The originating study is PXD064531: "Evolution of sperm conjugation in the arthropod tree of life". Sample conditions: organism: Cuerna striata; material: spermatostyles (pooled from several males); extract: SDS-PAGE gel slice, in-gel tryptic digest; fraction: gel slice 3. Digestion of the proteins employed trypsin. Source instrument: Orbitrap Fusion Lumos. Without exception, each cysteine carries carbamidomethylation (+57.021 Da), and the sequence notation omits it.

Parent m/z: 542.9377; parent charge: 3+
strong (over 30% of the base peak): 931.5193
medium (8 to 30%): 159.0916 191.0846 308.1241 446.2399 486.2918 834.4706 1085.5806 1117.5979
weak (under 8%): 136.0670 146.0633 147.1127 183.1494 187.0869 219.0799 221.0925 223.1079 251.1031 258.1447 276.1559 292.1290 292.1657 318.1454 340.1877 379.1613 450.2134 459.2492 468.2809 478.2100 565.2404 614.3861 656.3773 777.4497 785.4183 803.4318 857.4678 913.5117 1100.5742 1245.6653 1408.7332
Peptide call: MSYGAWPGYKPIEK - 0.99
Modified residues: none | Elemental formula: C77H111N17O20S | Calculated mass: 1625.7912 Da | Precursor mass error: +0.0 ppm | Explained intensity: 86% | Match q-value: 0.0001 | Protein: Protein FAM154B (g.17427, A0A1B6FNK7) | Order taken from the database: M1-S2, G4-A5, P11-I12
Peak labels: 147.11 = y1; 276.16 = y2; 486.29 = y4; 614.39 = y5; 777.45 = y6; 834.47 = y7; 931.52 = y8; 1117.60 = y9; 1245.67 = y11; 1408.73 = y12; 219.08 = b2; 258.14 = y2-18; 468.28 = y4-18; 913.51 = y8-18; 1100.57 = y9-17; 191.08 = a2; 221.09 = int(YG); 223.11 = int(SY-28); 251.10 = int(SY); 292.13 = int(YGA); 292.17 = int(YK); 308.12 = int(SYG); 318.15 = int(PGY); 340.19 = int(PIE); 379.16 = int(SYGA); 446.24 = int(PGYK); 478.21 = int(YGAW); 656.38 = int(PGYKPI); 159.09 = imm. W